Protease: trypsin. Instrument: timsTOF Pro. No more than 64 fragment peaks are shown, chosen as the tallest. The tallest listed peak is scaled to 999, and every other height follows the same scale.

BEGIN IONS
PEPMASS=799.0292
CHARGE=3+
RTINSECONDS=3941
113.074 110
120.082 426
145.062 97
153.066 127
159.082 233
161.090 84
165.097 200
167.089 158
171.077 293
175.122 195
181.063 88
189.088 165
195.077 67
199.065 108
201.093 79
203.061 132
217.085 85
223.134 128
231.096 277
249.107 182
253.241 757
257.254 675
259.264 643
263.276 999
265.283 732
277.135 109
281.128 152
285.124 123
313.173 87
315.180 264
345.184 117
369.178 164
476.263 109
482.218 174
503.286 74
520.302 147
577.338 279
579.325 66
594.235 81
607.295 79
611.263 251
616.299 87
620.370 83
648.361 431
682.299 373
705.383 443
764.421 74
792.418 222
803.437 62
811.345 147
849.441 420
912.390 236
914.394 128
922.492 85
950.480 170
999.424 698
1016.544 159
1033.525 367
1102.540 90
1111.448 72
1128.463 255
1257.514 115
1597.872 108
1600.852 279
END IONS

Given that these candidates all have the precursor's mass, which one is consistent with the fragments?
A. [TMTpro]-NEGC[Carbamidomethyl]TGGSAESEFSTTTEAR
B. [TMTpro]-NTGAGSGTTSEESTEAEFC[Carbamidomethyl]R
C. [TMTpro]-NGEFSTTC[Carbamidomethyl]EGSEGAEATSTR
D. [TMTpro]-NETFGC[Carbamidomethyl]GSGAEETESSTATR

B, that is, [TMTpro]-NTGAGSGTTSEESTEAEFC[Carbamidomethyl]R. Series b and y, matched ions: 1 for A, 16 for B, 1 for C and 1 for D.

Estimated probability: 0.99
Peak annotations: 120.08 immonium F; 175.12 y1; 482.22 y3; 503.29 b2-17; 520.30 b2; 577.34 b3; 594.24 y4-17; 611.26 y4; 620.37 a4; 648.36 b4; 682.30 y5; 705.38 b5; 764.42 a6; 792.42 b6; 811.35 y6; 849.44 b7; 912.39 y7; 922.49 a8; 950.48 b8; 999.42 y8; 1033.53 b9-18; 1111.45 y9-17; 1128.46 y9; 1257.51 y10